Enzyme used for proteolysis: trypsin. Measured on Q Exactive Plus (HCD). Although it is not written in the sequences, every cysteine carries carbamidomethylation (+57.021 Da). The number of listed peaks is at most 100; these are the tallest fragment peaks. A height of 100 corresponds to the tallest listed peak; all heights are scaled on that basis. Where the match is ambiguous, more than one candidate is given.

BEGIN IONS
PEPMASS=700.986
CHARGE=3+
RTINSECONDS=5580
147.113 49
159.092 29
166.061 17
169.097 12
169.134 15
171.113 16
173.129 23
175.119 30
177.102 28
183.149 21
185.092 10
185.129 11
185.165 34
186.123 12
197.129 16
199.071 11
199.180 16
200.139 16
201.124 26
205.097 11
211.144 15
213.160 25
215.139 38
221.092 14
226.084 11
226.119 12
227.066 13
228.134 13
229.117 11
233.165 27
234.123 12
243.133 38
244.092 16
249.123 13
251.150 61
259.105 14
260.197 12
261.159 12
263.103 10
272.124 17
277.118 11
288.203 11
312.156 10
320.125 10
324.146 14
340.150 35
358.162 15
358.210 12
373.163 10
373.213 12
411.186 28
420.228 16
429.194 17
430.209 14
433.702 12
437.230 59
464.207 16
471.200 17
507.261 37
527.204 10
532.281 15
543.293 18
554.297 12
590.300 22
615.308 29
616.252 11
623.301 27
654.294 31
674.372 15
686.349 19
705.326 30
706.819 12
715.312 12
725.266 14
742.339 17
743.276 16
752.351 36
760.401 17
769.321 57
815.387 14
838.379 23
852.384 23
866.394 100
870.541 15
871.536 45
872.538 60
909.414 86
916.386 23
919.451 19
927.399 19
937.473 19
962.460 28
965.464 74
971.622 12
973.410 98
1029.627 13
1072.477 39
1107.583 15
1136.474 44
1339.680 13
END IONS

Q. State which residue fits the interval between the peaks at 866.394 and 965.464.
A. It works out to 99.070, which fits valine (V) (residue mass 99.068).

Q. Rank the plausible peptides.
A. IHWWENVYGFDM(ox)SCIK
Posterior probability: 0.99
Runners-up: nothing close

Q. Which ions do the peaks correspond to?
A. 147.113 y1+; 159.092 immonium W; 251.150 b2+; 260.197 y2+; 312.156 b4++; 320.125 GFD internal; 420.228 y3+; 433.702 b6++; 437.230 b3+; 507.261 y4+; 590.300 y5-CH4SO+; 616.252 WWEN internal; 654.294 y5+; 705.326 y6-CH4SO+; 752.351 b5+; 769.321 y6+; 866.394 b6+; 909.414 y8-CH4SO+; 916.386 y7+; 937.473 a7+; 965.464 b7+; 973.410 y8+; 1072.477 y9-CH4SO+; 1136.474 y9+

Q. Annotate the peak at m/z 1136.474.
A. Ion y9+ is the peak at m/z 1136.474: the last 9 residues (YGFDMSCIK), charge 1+.

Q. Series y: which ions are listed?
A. y1, y2, y3, y4, y5, y6, y7, y8 and y9.

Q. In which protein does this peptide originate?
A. Protein arginine N-methyltransferase 1 (PRMT1, Q99873), residues 213 to 228.